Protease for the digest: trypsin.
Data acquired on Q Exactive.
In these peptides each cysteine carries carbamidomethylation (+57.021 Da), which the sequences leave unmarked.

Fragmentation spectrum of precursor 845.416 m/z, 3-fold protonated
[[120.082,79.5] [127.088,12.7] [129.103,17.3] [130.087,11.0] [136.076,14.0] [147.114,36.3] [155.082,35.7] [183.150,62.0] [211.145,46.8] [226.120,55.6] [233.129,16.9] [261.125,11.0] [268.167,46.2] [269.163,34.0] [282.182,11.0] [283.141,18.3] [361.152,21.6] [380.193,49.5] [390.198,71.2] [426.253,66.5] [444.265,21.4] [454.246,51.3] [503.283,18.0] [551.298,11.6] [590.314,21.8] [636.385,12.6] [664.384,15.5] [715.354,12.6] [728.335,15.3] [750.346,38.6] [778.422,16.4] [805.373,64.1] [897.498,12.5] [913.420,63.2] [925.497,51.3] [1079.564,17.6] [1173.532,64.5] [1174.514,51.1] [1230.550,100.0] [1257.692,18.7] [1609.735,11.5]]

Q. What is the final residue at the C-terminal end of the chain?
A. Lysine, K.

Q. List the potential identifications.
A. PLGWPIGGFPGPQGPYYCSIGADK, very strong

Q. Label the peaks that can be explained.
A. 1230.550 (y11), 120.082 (imm(F)), 390.198 (y4), 426.253 (a4), 1173.532 (y10), 805.373 (y15++), 913.420 (y8), 183.150 (a2), 226.120 (internal-PQ), 454.246 (b4), 925.497 (b9), 380.193 (internal-PGPQ), 211.145 (b2), 268.167 (b3), 750.346 (y7), 147.114 (y1), 155.082 (internal-PG), 590.314 (y6), 283.141 (internal-GPQ), 503.283 (y5), 1079.564 (b11), 129.103 (y1-H2O), 233.129 (internal-PY-CO), 778.422 (b8), 664.384 (b6), 728.335 (y13++), 136.076 (imm(Y)), 127.088 (internal-PG-CO), 636.385 (a6), 897.498 (a9), 551.298 (b5), 1609.735 (y15), 261.125 (internal-PY), 130.087 (y1-NH3)